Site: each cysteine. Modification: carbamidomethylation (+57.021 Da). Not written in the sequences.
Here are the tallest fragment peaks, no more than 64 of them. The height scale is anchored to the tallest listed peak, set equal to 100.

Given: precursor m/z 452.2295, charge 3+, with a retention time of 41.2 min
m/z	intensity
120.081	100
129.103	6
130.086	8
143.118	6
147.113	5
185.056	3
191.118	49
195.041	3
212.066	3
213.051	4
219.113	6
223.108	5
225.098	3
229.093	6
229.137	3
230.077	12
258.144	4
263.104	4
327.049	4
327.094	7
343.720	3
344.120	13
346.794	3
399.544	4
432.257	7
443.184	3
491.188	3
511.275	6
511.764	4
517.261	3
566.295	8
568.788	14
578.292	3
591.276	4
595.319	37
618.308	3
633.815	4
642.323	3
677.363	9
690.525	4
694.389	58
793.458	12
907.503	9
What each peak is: 120.08 -> immonium F; 129.10 -> y1-H2O; 130.09 -> y1-NH3; 147.11 -> y1; 191.12 -> a2; 219.11 -> b2; 229.09 -> int(NN); 230.08 -> int(DN); 258.14 -> y2-H2O; 263.10 -> int(FD); 344.12 -> int(DNN); 432.26 -> y3; 491.19 -> int(FDNN); 511.28 -> y8^2; 568.79 -> y9^2; 578.29 -> y4-NH3; 595.32 -> y4; 633.82 -> y10-NH3^2; 642.32 -> y10^2; 677.36 -> y5-NH3; 694.39 -> y5; 793.46 -> y6; 907.50 -> y7
Ranked matches:
#1 AFDNNVVYREK [confident]
Modified residues: none
Error: -0.8 ppm
Protein's organism: Trichoplusia ni
Neutral mass: 1353.667 Da
Order taken from the database: R9-E10

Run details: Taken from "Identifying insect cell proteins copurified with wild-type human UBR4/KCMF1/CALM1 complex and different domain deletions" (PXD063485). This sample is of Trichoplusia ni origin. Conditions of this sample: strain: High Five cells; material: purified recombinant human UBR4/KCMF1/CALM1 complex with copurified insect proteins; extract: HisTrap affinity and size-exclusion purification. Proteins were subjected to digestion with trypsin. Setup: Orbitrap Exploris 480, HCD.